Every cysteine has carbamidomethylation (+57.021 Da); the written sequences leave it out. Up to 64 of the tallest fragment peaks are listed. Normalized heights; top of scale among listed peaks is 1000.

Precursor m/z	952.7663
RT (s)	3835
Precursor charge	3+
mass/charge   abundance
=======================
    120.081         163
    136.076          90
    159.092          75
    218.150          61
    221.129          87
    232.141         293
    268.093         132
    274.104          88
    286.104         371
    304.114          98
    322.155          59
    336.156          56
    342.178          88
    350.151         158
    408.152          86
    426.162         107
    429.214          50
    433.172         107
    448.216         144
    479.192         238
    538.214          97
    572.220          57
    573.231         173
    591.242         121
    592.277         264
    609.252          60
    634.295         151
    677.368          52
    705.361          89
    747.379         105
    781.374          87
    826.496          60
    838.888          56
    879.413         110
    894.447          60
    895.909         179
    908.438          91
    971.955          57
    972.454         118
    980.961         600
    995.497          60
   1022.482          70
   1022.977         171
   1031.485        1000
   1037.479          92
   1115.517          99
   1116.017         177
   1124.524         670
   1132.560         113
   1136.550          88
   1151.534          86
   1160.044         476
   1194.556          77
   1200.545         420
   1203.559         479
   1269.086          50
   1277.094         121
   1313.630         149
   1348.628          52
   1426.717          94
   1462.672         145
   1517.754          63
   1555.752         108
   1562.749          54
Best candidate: DSTFSAWTGLNDVNSEHTFLWTDGR [very high]
Monoisotopic mass: 2855.2787 Da
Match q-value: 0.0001
Organism: Homo sapiens
Observed mass: 2855.277 Da
Residues whose order the peaks leave open: D1-T3, G9-L10, S15-E16, T22-D23, G24-R25
Peak identities:
m/z 232.141: y2
m/z 448.216: y4
m/z 634.295: y5
m/z 747.379: y6
m/z 894.447: y7
m/z 995.497: y8
m/z 1132.560: y9
m/z 1348.628: y11
m/z 1462.672: y12
m/z 781.374: y13 2+
m/z 838.888: y14 2+
m/z 895.909: y15 2+
m/z 980.961: y17 2+
m/z 1031.485: y18 2+
m/z 1124.524: y19 2+
m/z 1160.044: y20 2+
m/z 1203.559: y21 2+
m/z 1277.094: y22 2+
m/z 304.114: b3
m/z 538.214: b5
m/z 609.252: b6
m/z 1115.517: y9-NH3
m/z 971.955: y17-H2O 2+
m/z 972.454: y17-NH3 2+
m/z 1022.482: y18-H2O 2+
m/z 1022.977: y18-NH3 2+
m/z 1116.017: y19-NH3 2+
m/z 1151.534: y20-NH3 2+
m/z 1194.556: y21-H2O 2+
m/z 286.104: b3-H2O
m/z 433.172: b4-H2O
m/z 591.242: b6-H2O
m/z 274.104: int(TDG)
m/z 336.156: int(STF)
m/z 120.081: imm F
m/z 159.092: imm W
Probable co-eluting peptide: YWELIYEDSM(+15.99)DLIAK (2+, m/z 952.95): y2 218.150, b2 350.151, b3 479.192, b4 592.277, b5 705.361, y8 908.438, y9 1037.479, y10 1200.545, y11 1313.630, y12 1426.717, y13 1555.752

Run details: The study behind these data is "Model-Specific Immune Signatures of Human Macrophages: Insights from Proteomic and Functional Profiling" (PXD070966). Sample source (organism): Homo sapiens. The sample: material: PBMC-derived macrophages; treatment: untreated; time: 48 h; medium: RPMI-1640 with 5% human serum and M-CSF. Proteolysis: trypsin. Instrument: Orbitrap Exploris 480, HCD.